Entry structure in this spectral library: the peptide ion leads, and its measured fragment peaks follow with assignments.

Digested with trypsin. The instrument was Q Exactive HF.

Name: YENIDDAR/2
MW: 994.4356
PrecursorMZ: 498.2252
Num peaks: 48
70.066 38
72.081 165
74.061 27
84.045 37 imm(E-H2O)
84.082 69
86.097 141 imm(L/I)
87.056 18 imm(N)
101.017 17
101.072 23
102.056 29 imm(E)
110.072 62
112.086 18 imm(R-NH3)
119.049 20
129.103 78
130.087 37
134.750 16
136.076 999 imm(Y)
147.044 16
147.113 74
158.092 22 y1-NH3
172.055 65
175.119 95 y1
185.092 22
187.107 19
193.097 25
200.048 80
200.139 63
202.086 21
211.842 84
213.088 20
235.145 93
246.156 346 y2
247.106 22
261.905 15
263.139 16
265.118 222 a2
293.112 85 b2
321.073 20
361.181 70 y3
476.209 73 y4
584.276 18
589.290 26 y5
604.341 16
683.310 29
686.312 26 y6-NH3
703.337 133 y6
814.367 18 y7-H2O
832.377 31 y7
Assignment confidence: 0.99

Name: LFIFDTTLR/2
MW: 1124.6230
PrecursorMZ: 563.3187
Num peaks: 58
84.045 35
84.081 43
86.097 999 imm(L/I)
101.071 26
102.055 10
104.053 29
110.071 56
112.087 10 imm(R-NH3)
120.081 701 imm(F)
129.102 56
130.086 23
136.076 91
143.118 24
144.081 18
147.113 29
157.133 18
158.093 21 y1-NH3
159.092 27
169.134 10
171.113 24
173.128 25
175.119 169 y1
183.149 63
185.092 11
187.144 18 internal TL-CO
197.129 18 internal TL-H2O
201.122 17
210.853 29
211.144 25
215.139 23 internal TL
233.164 774 a2
244.092 11
261.159 391 b2
271.177 31 y2-NH3
288.203 23 y2
298.174 11
300.120 20
372.224 11 y3-NH3
374.244 26 b3
376.187 20 internal IFD
389.252 22 y3
446.272 22
447.185 11
473.275 10 y4-NH3
490.298 280 y4
529.343 11
605.324 170 y5
708.368 22
716.402 12
735.367 21 y6-NH3
752.392 426 y6
817.461 21
821.451 11
865.475 336 y7
914.511 41
915.502 28
1012.537 46 y8
1013.554 22
Assignment confidence: 0.99

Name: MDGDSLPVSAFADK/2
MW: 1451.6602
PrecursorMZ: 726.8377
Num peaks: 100
104.053 404 imm(M)
110.071 46
120.081 131 imm(F)
129.102 167 y1-H2O
130.086 88 y1-NH3
136.075 320
143.117 28
145.061 32 internal DG-CO
147.112 149 y1
155.117 33
159.076 28 internal SA
169.133 149 internal PV-CO
171.112 30
172.116 48
173.055 71 internal DG
173.128 63 internal SL-CO
174.058 91
175.119 44
183.113 42 internal SL-H2O
197.128 139 internal PV
201.069 140
201.123 160 internal SL
203.065 34 internal DS
215.103 38
215.138 31
217.134 28
219.079 155 a2
219.112 32 internal AF
229.119 37
240.133 27 internal VSA-H2O
242.076 41 internal GDS-H2O
246.125 27
247.074 280 b2
249.159 184
258.143 39 internal VSA
260.086 94 internal GDS
262.139 112 y2
266.150 59 internal PVS-H2O
277.153 67
284.159 118 internal PVS
286.139 55
288.082 107 internal DGD
297.124 29
298.137 36
304.096 99 b3
306.144 77 internal SAF
315.135 52
327.165 63
333.175 155 y3
334.143 46
337.188 98
339.092 26
355.157 39
355.196 148 internal PVSA
356.144 42
357.104 149
372.158 27
375.114 101 internal DGDS
377.180 48 internal SAFA
395.115 46
401.111 35 b4-H2O
413.128 33
417.721 38 y8++
419.123 108 b4
424.180 37
442.191 71
442.301 33
443.185 27
452.177 31
460.204 43
470.190 93
474.272 77
480.246 254 y4
487.183 80
488.129 53
492.209 32
502.266 115 internal PVSAF
506.150 48 b5
545.306 39
551.280 117 y5
555.291 26
556.206 31
573.226 41
573.317 72
574.217 27
591.243 47
620.303 29 y6-H2O
638.314 327 y6
688.328 136
737.381 60 y7
816.424 43 y8-H2O
834.433 999 y8
947.517 89 y9
1018.508 28
1019.505 31
1034.554 87 y10
1055.552 26
1175.599 47
1206.599 69 y12
1321.615 30 y13
Assignment confidence: 0.99